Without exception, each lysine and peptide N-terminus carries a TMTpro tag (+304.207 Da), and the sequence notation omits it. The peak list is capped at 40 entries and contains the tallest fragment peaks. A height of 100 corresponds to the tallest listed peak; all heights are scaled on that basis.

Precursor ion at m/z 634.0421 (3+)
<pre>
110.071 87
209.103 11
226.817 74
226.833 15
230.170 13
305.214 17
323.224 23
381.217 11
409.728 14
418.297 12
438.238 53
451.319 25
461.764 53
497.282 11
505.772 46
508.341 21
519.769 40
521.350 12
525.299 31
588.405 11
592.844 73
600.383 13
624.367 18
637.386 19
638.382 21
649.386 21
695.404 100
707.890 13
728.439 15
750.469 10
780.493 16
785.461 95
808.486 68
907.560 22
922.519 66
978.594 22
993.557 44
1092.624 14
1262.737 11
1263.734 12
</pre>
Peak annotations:
600.383: y5
728.439: y6
785.461: y7
922.519: y8
461.764: y8++
993.557: y9
497.282: y9++
1092.624: y10
1262.737: y12
525.299: b2
638.382: b3
695.404: b4
808.486: b5
907.560: b6
978.594: b7
707.890: b11++
780.493: a5
209.103: int. AH
110.071: immonium H
305.214: cleaved tag
1263.734: y12 iso1
Peptide: YGIGLVAHGQNVVIR [moderate]; YGLGLVAHGQNVVIR [very weak]
Mass alone cannot separate the I and L versions.
Observed mass: 1899.104 Da

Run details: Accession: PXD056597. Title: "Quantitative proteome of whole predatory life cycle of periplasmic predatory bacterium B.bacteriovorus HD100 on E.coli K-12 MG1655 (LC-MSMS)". The sample was prepared from Bdellovibrio bacteriovorus HD100. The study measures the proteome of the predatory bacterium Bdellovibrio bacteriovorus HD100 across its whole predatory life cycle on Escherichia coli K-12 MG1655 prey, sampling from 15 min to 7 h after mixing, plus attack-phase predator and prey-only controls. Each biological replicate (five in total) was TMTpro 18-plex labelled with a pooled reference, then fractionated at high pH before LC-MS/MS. Sample conditions: strain: HD100 and K-12 MG1655; material: cell pellet; genotype: wild type; medium: Ca/HEPES buffer. Digestion: trypsin. Instrument used: Orbitrap Fusion Lumos.